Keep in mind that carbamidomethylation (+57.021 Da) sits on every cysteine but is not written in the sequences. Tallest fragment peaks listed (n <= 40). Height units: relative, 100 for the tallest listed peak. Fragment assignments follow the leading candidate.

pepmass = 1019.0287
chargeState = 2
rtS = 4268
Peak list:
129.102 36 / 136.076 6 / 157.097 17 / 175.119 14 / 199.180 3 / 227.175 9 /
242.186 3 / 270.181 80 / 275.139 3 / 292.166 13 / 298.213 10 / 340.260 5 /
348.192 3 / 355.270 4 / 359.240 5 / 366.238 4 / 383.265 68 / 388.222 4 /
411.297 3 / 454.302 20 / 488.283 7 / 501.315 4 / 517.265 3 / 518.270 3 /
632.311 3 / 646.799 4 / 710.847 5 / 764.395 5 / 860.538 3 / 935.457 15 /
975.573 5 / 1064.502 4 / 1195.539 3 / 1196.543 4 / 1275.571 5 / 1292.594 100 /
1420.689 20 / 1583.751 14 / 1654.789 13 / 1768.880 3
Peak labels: a1 129.10; immonium Y 136.08; b1 157.10; y1 175.12; internal LL-CO 199.18; internal LL 227.18; a2 242.19; b2 270.18; internal YK 292.17; internal LLA 298.21; internal LAY 348.19; a3 355.27; y3 359.24; b3 383.27; b4 454.30; y4 488.28; y11++ 646.80; y12++ 710.85; y6 764.40; y8 935.46; y9 1064.50; y10 1195.54; y10 isotope 1196.54; y11-NH3 1275.57; y11 1292.59; y12 1420.69; y13 1583.75; y14 1654.79
Best hit: [+43.0058]-LLLAYKPMEGNFEEIAR - near certain
PTMs: carbamylation on the N-terminus
Chemical formula: C92H145N23O27S
Calculated monoisotopic mass: 2036.0401 Da
Protein match: DNA damage-binding protein 1 (DDB1, Q16531)
Location: 931-947
Species: Homo sapiens
Observed mass: 2036.043 Da

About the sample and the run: The biological material was derived from Homo sapiens. Recorded for this sample: clinical group: histologically normal; time: adult; material: monocytes; extract: basic reversed-phase peptide fractionation; method: basic reversed-phase fractionation, LTQ Orbitrap Elite; fraction: 03. The technique used to fragment the peptides was HCD.